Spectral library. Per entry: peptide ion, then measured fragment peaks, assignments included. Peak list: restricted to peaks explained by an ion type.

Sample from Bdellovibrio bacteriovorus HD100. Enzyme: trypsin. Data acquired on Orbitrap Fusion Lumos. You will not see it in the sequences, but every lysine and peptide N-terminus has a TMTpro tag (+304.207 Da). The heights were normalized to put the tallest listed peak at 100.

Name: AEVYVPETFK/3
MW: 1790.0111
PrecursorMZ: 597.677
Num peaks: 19
136.075 27 Y immonium
227.102 31 internal-PE
305.214 7 whole tag
310.138 8 internal-PET-18
328.150 14 internal-PET
376.250 11 b1
451.318 69 y1
454.262 13 y5-18(2+)
463.265 7 y5(2+)
477.297 40 a2
505.292 49 b2
576.366 14 a3
604.361 100 b3
699.433 45 y3
739.429 13 a4
767.424 96 b4
828.477 15 y4
866.488 29 b5
925.529 31 y5
Confidence in the match: confident, 99%

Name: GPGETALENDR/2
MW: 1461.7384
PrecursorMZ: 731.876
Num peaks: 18
175.119 96 y1
305.214 28 whole tag
362.235 70 b1
387.162 29 y3-17
404.190 50 y3
629.283 14 y5-17
645.350 39 b4
646.314 17 y5
717.351 26 y6
722.872 46 precursor-18(2+)
746.397 34 b5
799.422 12 b6-18
817.434 76 b6
818.400 63 y7
930.525 40 b7
1059.564 32 b8
1101.514 100 y10
1173.615 15 b9
Confidence in the match: confident, 99%

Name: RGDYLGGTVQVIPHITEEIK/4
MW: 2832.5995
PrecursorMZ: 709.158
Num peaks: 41
207.124 8 internal-PH-28
223.155 1 internal-HI-28
228.134 3 internal-VQ
235.119 19 internal-PH
251.150 1 internal-HI
305.213 2 whole tag
317.185 10 b3(2+)
348.202 5 internal-IPH
451.319 21 y1
512.282 3 b7(2+)
553.798 5 b8-18(2+)
562.804 20 b8(2+)
564.404 12 y2
587.344 3 y7(2+)
600.003 10 b14(3+)
612.338 26 b9(2+)
635.869 7 y8(2+)
676.367 100 b10(2+)
693.446 9 y3
725.902 68 b11(2+)
782.443 33 b12(2+)
804.478 2 y4-18
822.491 8 y4
892.481 1 b5-17
899.500 2 b14(2+)
905.524 2 y5-18
923.535 27 y5
966.526 1 b6
1023.554 1 b7
1036.619 9 y6
1096.611 1 a8
1124.605 2 b8
1173.679 3 y7
1195.673 1 a9
1223.663 3 b9
1270.729 7 y8
1351.729 2 b10
1422.806 2 a11
1450.793 2 b11
1535.882 1 a12
1563.873 2 b12
Confidence in the match: confident, 99%

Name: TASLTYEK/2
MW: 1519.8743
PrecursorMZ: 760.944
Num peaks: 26
305.214 43 whole tag
378.267 10 a1
406.262 75 b1
449.305 8 a2
451.319 100 y1
459.291 6 b2-18
477.298 52 b2
562.350 8 y2-18
564.331 73 b3
580.362 45 y2
649.419 26 a4
659.402 13 b4-18
677.414 79 b4
743.424 65 y3
750.471 8 a5
751.937 28 precursor-18(2+)
778.461 75 b5
844.471 78 y4
913.531 14 a6
923.513 20 b6-18
941.527 37 b6
957.556 23 y5
1042.568 9 a7
1044.590 40 y6
1070.563 61 b7
1115.622 40 y7
Confidence in the match: confident, 99%

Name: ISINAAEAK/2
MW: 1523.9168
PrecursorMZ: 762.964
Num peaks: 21
305.214 57 whole tag
390.303 43 a1
418.298 100 b1
451.319 74 y1
505.330 43 b2
522.357 62 y2
590.413 13 a3
600.402 14 b3-18
618.414 31 b3
651.399 37 y3
722.436 40 y4
732.456 43 b4
754.453 21 precursor-17(2+)
793.470 30 y5
803.495 45 b5
874.531 41 b6
907.515 49 y6
1003.571 54 b7
1020.605 19 y7
1074.608 30 b8
1107.631 63 y8
Confidence in the match: confident, 99%

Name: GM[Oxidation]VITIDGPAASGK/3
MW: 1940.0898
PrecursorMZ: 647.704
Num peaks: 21
215.139 13 internal-IT
226.118 12 internal-GPA
270.108 11 internal-DGP
297.153 10 internal-GPAA
305.213 49 whole tag
451.320 67 y1
508.339 79 y2
509.271 25 b2
580.344 13 a3
595.374 100 y3
608.339 66 b3
666.409 63 y4
721.422 63 b4
737.447 17 y5
804.461 25 b5-18
822.469 43 b5
834.501 13 y6
1006.555 11 y8
1043.604 14 b8-64
1050.578 16 b7
1107.603 41 b8
Confidence in the match: confident, 99%